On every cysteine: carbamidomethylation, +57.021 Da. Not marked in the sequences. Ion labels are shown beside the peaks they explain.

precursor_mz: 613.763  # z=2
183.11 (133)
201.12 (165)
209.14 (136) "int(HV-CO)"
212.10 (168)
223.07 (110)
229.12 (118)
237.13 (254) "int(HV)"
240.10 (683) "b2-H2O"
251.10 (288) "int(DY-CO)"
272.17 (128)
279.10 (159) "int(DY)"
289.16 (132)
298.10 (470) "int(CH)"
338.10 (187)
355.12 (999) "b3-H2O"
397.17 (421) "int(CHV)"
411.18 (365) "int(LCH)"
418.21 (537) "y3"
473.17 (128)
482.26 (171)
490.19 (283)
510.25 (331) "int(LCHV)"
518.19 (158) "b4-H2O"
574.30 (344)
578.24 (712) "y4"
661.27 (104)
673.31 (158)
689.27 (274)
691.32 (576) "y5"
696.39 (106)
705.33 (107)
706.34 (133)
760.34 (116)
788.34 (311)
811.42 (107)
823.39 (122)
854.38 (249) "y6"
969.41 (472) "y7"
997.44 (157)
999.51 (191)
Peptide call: EQDYLCHVY (confidence 0.99)
Explained intensity: 63%
Bond coverage: 5 of 8
Order not shown by the fragments: E1-Q2, H7-Y9

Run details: The sample was taken from Homo sapiens. A methods benchmark asking whether a fast online 2D SCX-RP UHPLC-MS/MS workflow can match or beat long-gradient 1D RP UHPLC-MS/MS for proteome coverage, given total analysis time and sample amount. A human cell lysate digest was analysed by 1D runs with gradients from 45 to 600 min in triplicate, and by 2D runs with short or long gradients over SCX salt-step fractions. The sample: run type: fraction series; material: cell lysate tryptic digest; method: 2D SCX-RP UHPLC-MS/MS, long gradients; fraction: SCX 10 mM salt step. Fragment ions were generated by HCD.